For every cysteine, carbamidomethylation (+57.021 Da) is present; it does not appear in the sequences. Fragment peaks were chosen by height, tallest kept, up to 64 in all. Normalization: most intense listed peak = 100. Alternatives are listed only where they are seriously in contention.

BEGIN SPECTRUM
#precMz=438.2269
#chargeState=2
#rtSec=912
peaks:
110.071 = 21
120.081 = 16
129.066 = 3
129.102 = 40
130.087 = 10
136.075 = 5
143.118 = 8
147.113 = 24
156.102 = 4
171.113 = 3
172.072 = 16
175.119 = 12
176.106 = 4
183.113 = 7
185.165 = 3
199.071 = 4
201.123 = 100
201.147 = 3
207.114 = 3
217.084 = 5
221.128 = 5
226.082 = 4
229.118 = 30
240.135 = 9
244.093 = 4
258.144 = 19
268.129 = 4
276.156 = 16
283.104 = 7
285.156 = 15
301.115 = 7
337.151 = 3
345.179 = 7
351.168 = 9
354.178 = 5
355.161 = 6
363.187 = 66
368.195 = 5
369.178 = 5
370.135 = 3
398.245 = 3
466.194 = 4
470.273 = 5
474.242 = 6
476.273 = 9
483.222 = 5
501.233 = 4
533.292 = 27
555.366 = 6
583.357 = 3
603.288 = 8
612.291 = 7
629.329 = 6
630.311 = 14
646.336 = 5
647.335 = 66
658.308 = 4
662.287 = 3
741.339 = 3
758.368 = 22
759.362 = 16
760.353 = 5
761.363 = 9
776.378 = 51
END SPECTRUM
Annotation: 147.113 [y1], 276.156 [y2], 363.187 [y3], 476.273 [y4], 533.292 [y5], 647.335 [y6], 776.378 [y7], 229.118 [b2], 129.102 [y1-H2O], 130.087 [y1-NH3], 258.144 [y2-H2O], 345.179 [y3-H2O], 629.329 [y6-H2O], 630.311 [y6-NH3], 758.368 [y7-H2O], 201.123 [a2], 143.118 [int GL-CO], 171.113 [int GL], 172.072 [int NG], 199.071 [int SE-H2O], 217.084 [int SE], 226.082 [int EN-H2O], 244.093 [int EN], 283.104 [int ENG-H2O], 285.156 [int NGL], 301.115 [int ENG]
Assignment: VENGLSEK (prob. 0.99)
Modifications: none; Theoretical neutral mass: 874.4396 Da; Explained intensity: 71%; Bond coverage: 7 of 7; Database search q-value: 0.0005; Protein: Plasma serine protease inhibitor (SERPINA5, P05154); Measured neutral mass: 874.439 Da; Order not fixed by the main ion series: none

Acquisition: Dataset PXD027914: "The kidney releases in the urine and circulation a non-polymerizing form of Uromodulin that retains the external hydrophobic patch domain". The sample analysed here came from Homo sapiens. Sample details: material: urine; method: Orbitrap Exploris 480, FAIMS 3 compensation voltages, 180 min gradient. The digest was prepared with trypsin. For these spectra the fragmentation method was HCD.